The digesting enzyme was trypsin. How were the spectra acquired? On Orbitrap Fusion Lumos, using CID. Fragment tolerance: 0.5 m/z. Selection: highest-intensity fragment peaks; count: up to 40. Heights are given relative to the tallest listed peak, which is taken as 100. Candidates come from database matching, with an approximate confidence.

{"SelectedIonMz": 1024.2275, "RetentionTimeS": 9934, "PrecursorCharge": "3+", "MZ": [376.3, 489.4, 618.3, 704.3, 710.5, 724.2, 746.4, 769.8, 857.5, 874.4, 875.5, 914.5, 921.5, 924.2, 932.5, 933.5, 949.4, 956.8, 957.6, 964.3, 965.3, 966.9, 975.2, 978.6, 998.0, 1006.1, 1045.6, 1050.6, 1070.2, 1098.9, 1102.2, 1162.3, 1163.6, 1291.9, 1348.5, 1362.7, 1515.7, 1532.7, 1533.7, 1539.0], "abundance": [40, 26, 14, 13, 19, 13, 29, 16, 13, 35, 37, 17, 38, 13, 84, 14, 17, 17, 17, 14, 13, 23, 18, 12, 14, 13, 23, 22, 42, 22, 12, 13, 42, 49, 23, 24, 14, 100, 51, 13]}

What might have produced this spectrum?
LLNQLQYC[Carbamidomethyl]EEAGIPLVAIIGEQELK[TMT6plex] - very strong, 99%

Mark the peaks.
  376.3 y1
  489.4 y2
  618.3 y3
  710.5 b12 2+ or b6
  746.4 y4
  769.8 y12 2+
  857.5 y5-H2O
  875.5 y5
  914.5 y6-H2O
  921.5 b16 2+
  932.5 y6
  933.5 y6 13C
  1045.6 y7
  1070.2 b19 2+
  1098.9 b20 2+
  1291.9 b23 2+
  1348.5 b24 2+
  1362.7 b11
  1515.7 b13-NH3
  1532.7 b13
  1533.7 b13 13C
  1539.0 y12

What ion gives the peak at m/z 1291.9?
You are looking at b23 2+ at m/z 1291.9, which corresponds to the first 23 residues (LLNQLQYCEEAGIPLVAIIGEQE), charge 2+.

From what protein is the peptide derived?
Histidine--tRNA ligase, cytoplasmic (HARS1, P12081), residues 448 to 472.

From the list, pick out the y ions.
y1, y2, y3, y4, y5, y6, y7 and y12.

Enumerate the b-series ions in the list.
b11, b13, b16, b19, b20, b23 and b24.